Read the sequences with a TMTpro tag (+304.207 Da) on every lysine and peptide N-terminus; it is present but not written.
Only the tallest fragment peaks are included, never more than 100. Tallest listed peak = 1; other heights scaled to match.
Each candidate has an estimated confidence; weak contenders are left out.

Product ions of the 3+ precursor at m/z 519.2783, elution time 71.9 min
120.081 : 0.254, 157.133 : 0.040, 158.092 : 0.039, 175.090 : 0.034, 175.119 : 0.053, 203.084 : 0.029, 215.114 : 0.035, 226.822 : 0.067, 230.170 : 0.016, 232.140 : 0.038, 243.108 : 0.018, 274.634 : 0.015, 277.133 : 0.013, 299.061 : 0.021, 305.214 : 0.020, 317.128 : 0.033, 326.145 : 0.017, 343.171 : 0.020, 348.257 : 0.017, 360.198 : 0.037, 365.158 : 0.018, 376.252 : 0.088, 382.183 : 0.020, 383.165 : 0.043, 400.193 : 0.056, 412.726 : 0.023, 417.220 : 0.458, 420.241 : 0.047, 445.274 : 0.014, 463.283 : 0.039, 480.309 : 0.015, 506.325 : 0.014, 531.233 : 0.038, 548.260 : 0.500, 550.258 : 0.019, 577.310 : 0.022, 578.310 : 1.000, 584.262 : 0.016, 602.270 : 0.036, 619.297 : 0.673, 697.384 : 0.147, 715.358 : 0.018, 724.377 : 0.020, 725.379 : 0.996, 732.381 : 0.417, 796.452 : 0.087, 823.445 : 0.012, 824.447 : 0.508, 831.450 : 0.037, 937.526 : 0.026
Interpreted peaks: b(3) = 578.310, b(4) = 725.379, y(6) = 619.297, b(5) = 824.447, y(5) = 548.260, y(4) = 417.220, y(7) = 732.381, Imm-F = 120.081, a(4) = 697.384, b(1) = 376.252, a(5) = 796.452, y(4)-17 = 400.193, y(1) = 175.119, y(1)-17 = 158.092, b(2) = 463.283, y(2) = 232.140, y(5)-17 = 531.233, y(8) = 831.450, y(3) = 360.198, y(6)-17 = 602.270, y(2)-17 = 215.114, int AM-28 = 175.090, int MGQ = 317.128, int AM = 203.084, b(6) = 937.526, tag ion = 305.214, y(3)-17 = 343.171, int GQG = 243.108, y(7)-17 = 715.358, a(1) = 348.257, y(5)(2+) = 274.634, b(2)-18 = 445.274
Peptide: ASDFVLAMGQGR, probability 0.99
Modified residues: only the fixed ones
Bond coverage: 11 of 11
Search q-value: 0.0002
Precursor neutral mass: 1554.813 Da
Residues the ladder does not order: none

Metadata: Digestion protease: trypsin. Mass spectrometer: Orbitrap Fusion Lumos.